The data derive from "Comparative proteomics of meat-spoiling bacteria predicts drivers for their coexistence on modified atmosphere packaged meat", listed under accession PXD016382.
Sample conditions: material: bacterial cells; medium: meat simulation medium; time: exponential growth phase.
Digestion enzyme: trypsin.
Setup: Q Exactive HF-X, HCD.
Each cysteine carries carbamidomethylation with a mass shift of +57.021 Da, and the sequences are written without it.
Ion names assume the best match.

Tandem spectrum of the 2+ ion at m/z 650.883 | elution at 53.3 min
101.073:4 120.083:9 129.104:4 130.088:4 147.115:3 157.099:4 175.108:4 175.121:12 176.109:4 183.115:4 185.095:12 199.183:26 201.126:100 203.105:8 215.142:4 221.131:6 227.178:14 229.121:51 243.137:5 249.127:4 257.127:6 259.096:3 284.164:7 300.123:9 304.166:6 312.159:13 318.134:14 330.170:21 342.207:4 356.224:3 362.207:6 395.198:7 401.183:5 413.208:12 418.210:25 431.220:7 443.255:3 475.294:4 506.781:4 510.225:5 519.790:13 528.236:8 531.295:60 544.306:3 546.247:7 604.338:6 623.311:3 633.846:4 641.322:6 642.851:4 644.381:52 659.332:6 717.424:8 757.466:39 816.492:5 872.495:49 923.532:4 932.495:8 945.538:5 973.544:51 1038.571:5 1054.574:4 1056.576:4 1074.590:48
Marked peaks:
| m/z | ion |
|---|---|
| 129.104 | y1-H2O |
| 130.088 | y1-NH3 |
| 147.115 | y1 |
| 199.183 | a2 |
| 227.178 | b2 |
| 356.224 | b3 |
| 362.207 | y3 |
| 475.294 | y4 |
| 604.338 | y5 |
| 717.424 | y6 |
| 816.492 | y7 |
| 945.538 | y8 |
| 1056.576 | y9-H2O |
| 1074.590 | y9 |
Peptide candidates:
- LLEEVIEITNK - 0.90
Theoretical neutral mass: 1299.7286 Da; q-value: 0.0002; Stretches of unproven order: T9-N10
Another precursor seems to contribute: DLTTDLIINER, charge 2, m/z 651.86; its peaks: y1 175.121, b2 229.121, y2 304.166, b3 330.170, y3 418.210, b4 431.220, y4 531.295, b5 546.247, y5 644.381, b6 659.332, y6 757.466, y7 872.495, y8 973.544